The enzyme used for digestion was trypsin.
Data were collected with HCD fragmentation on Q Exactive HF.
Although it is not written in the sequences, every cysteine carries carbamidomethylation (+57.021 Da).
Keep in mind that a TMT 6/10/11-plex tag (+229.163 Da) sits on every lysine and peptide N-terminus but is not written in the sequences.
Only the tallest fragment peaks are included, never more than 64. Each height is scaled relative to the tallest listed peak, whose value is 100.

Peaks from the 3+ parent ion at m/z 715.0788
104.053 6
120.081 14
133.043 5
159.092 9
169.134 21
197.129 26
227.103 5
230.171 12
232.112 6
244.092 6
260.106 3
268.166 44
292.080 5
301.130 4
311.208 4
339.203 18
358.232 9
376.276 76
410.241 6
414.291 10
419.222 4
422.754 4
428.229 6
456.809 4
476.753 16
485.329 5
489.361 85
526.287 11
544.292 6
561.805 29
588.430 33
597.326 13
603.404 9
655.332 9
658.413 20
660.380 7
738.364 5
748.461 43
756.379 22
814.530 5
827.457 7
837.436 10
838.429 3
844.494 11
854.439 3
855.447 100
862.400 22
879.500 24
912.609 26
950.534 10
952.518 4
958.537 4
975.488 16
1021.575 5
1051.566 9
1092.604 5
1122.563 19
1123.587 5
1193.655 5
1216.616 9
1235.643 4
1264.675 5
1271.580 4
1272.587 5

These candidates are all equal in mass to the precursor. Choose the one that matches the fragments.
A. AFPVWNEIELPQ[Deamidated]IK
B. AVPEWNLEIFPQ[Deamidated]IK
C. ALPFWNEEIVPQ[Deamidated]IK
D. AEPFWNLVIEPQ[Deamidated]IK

ALPFWNEEIVPQ[Deamidated]IK, choice C. Match counts for b and y ions: 3 for A, 3 for B, 9 for C and 5 for D.

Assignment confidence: 98%
Fragment ions:
m/z 489.361: y2
m/z 376.276: y1
m/z 658.413: b4
m/z 120.081: immonium F
m/z 230.171: intact tag
m/z 844.494: b5
m/z 414.291: b2
m/z 159.092: immonium W
m/z 1216.616: b8
m/z 358.232: y4^2+
m/z 544.292: internal LPFW
m/z 814.530: y5
m/z 958.537: b6